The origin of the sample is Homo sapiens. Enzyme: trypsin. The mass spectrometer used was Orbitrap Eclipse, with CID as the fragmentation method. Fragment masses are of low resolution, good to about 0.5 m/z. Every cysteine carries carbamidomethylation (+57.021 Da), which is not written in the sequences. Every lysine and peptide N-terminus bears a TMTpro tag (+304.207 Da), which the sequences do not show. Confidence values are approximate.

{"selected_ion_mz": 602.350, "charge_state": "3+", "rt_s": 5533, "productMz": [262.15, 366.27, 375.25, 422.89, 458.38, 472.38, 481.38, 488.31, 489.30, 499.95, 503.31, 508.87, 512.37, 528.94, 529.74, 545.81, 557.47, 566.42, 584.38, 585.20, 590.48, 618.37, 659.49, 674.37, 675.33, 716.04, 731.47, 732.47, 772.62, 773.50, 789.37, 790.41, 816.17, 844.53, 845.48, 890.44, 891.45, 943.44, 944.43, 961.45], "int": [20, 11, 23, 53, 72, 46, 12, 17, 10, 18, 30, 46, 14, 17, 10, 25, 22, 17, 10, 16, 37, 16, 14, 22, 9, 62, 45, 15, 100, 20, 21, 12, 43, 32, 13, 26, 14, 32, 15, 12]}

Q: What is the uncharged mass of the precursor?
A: 1804.028 Da, i.e. (m/z − 1.00728) × 3.

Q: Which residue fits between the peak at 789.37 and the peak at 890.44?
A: Gap of 101.07 observed, consistent with residue mass 101.05 for threonine (T).

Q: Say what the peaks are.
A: [(772.62, "b(12)++"), (458.38, "b(6)++"), (716.04, "b(11)++"), (422.89, "b(5)++"), (508.87, "b(7)++"), (731.47, "b(4)"), (816.17, "b(13)++"), (590.48, "a(3)"), (844.53, "b(5)"), (503.31, "b(2)"), (890.44, "y(8)"), (375.25, "y(3)"), (557.47, "b(8)-H2O++"), (674.37, "y(6)"), (789.37, "y(7)"), (262.15, "y(2)"), (499.95, "b(7)-H2O++"), (528.94, "y(10)-H2O++"), (488.31, "y(4)"), (566.42, "b(8)++"), (618.37, "b(3)"), (732.47, "b(4) isotope"), (891.45, "y(8) isotope"), (659.49, "b(10)++"), (845.48, "b(5) isotope"), (961.45, "y(9)"), (481.38, "y(9)++"), (790.41, "y(7) isotope"), (675.33, "y(6) isotope")]

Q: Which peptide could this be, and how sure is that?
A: VVDLLATDADIISR
Est. probability: 0.99
Other possibilities: none in contention

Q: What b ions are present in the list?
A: b2, b3, b4, b5, b6, b7, b8, b10, b11, b12 and b13.